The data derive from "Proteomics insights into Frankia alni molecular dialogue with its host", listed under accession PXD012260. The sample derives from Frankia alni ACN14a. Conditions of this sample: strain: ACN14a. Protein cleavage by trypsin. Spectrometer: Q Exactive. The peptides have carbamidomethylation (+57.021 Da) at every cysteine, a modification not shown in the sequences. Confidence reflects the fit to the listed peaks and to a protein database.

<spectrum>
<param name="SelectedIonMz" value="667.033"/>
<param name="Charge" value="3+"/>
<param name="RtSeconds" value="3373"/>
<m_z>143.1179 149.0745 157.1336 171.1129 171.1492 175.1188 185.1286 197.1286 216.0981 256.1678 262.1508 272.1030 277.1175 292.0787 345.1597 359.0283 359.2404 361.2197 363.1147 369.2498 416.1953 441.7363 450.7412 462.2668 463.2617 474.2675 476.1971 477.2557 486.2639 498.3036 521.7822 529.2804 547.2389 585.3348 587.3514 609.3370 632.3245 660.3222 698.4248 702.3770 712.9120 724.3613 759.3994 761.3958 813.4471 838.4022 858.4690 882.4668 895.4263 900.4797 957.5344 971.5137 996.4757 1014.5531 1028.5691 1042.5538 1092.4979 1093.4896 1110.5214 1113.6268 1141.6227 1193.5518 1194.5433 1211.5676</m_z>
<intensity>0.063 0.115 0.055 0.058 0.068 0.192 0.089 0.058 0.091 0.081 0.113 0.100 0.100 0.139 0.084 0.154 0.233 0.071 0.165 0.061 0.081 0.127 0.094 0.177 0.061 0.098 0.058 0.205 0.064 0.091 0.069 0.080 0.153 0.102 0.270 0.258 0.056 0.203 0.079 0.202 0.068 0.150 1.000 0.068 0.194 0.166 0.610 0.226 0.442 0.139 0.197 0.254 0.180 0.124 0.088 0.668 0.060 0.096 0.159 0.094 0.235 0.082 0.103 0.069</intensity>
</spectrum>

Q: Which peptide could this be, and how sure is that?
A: RLLDSLDSAAVVGDLDALR
Certainty: 0.99
Could also be: nothing close

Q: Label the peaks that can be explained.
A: 143.1179 -> internal AV-CO | 157.1336 -> internal AL-CO | 171.1129 -> internal AV | 175.1188 -> y1 | 185.1286 -> internal AL | 256.1678 -> internal VVG | 359.2404 -> y3 | 441.7363 -> b8-H2O++ | 450.7412 -> b8++ | 474.2675 -> y4 | 477.2557 -> b9-H2O++ | 486.2639 -> b9++ | 498.3036 -> b4 | 521.7822 -> b10++ | 585.3348 -> b5 | 587.3514 -> y5 | 698.4248 -> b6 | 702.3770 -> y6 | 759.3994 -> y7 | 813.4471 -> b7 | 858.4690 -> y8 | 882.4668 -> b8-H2O | 900.4797 -> b8 | 957.5344 -> y9 | 971.5137 -> b9 | 1014.5531 -> a10 | 1028.5691 -> y10 | 1042.5538 -> b10 | 1113.6268 -> a11 | 1141.6227 -> b11

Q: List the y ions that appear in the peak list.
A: y1, y3, y4, y5, y6, y7, y8, y9 and y10.

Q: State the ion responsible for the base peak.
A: For m/z 759.3994, the assignment is y7: the last 7 residues (GDLDALR), charge 1+.